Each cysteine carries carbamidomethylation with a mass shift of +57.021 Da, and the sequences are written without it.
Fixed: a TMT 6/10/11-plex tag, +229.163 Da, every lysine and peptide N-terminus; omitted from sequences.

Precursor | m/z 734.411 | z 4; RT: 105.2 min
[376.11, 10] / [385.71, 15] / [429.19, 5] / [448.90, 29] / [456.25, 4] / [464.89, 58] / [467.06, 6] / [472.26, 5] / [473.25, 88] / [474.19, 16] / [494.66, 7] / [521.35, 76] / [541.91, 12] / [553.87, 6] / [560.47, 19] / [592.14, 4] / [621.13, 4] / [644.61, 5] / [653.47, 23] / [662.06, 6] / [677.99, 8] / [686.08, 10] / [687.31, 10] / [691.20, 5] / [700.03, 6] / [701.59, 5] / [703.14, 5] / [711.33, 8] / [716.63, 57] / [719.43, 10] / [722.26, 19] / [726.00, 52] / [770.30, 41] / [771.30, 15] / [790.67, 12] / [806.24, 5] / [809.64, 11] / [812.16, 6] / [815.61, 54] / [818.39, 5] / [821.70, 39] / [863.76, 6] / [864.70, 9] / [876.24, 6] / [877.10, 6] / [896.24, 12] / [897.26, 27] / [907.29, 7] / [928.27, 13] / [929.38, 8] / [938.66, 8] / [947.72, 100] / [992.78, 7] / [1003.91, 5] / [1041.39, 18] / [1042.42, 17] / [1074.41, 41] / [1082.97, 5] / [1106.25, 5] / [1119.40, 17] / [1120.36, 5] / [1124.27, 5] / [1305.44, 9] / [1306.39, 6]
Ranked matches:
1) ASLLDQALPNDVLFSSTYPSLPK - 90%
Modifications: only the fixed ones
Elemental formula: C129[13C]8H218N28[15N]2O40
Intensity explained: 45%
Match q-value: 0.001
From protein: Signal-induced proliferation-associated 1-like protein 1 (Sipa1l1, Q8C0T5)
Position in protein: 1581-1603
Species: Mus musculus
Peak labels: 376.11 y1, 385.71 y5^2, 464.89 b7^2, 473.25 y2, 474.19 y2 M+1, 521.35 b8^2, 711.33 b5-18, 770.30 y5, 771.30 y5 M+1, 790.67 b13^2, 863.76 b14^2, 907.29 b15^2, 928.27 b7, 929.38 b7 M+1, 947.72 y15^2, 1003.91 y16^2, 1041.39 b8, 1082.97 b18^2

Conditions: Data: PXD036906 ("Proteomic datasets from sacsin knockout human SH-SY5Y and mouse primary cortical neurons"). The origin of the sample is Mus musculus. Protease: trypsin. The data were collected using CID fragmentation. The fragment scans are low resolution (about ±0.5 m/z).